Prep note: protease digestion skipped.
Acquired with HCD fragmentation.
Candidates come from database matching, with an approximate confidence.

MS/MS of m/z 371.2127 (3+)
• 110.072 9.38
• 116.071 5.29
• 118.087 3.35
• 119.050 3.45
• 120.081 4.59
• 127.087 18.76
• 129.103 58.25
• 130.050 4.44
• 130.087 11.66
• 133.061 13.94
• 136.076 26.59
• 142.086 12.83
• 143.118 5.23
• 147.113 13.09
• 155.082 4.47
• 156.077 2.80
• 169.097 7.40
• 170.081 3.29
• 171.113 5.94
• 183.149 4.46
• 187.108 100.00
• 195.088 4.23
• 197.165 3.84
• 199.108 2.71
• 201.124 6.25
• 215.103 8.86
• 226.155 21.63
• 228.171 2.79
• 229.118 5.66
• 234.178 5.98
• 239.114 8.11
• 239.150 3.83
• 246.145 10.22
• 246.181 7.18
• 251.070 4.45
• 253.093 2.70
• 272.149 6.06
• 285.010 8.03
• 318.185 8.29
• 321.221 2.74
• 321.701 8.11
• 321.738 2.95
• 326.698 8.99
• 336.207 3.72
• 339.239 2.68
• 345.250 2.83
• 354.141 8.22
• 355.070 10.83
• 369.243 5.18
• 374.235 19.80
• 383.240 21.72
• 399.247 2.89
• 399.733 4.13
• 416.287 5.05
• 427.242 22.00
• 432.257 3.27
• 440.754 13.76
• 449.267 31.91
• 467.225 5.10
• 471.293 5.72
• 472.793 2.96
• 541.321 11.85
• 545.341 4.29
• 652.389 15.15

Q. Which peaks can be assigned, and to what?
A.
y1 133.061
a2 187.108
b2 215.103
y2-NH3 229.118
y2 246.145
internal-PKL 339.239
y7++ 399.733
internal-VRGN 427.242
y8-NH3++ 440.754
y8++ 449.267
y4 471.293

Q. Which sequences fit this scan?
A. DVVRGNPKLN, probability 99%
Looks chimeric with: THDLPKAVVK/3 at m/z 369.89, with y1 147.113, b2 239.114, y2 246.181, y3 345.250, b3 354.141, y4 416.287, b4 467.225